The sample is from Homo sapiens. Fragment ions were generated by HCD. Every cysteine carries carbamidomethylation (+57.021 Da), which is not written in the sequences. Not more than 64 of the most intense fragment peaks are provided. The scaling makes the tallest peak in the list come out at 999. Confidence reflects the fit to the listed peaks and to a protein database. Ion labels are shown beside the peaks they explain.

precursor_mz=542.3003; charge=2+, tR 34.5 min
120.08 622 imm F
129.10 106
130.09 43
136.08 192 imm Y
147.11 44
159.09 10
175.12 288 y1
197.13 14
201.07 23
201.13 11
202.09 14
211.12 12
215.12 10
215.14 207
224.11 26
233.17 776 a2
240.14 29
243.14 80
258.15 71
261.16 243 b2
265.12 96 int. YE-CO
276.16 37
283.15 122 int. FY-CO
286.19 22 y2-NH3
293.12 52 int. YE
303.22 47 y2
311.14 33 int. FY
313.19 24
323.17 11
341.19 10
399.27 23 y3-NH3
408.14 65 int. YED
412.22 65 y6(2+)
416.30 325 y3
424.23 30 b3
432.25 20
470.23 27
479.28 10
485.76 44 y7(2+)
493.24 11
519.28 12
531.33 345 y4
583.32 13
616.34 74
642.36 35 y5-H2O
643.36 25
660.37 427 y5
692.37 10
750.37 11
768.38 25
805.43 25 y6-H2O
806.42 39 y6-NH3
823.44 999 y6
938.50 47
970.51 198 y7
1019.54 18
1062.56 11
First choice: LFYEDIKR
Probability correct: 0.99
Calculated monoisotopic mass: 1082.5760 Da | Mass error: +9.2 ppm | Share of listed intensity explained: 82% | Organism: Homo sapiens | Stretches of unproven order: none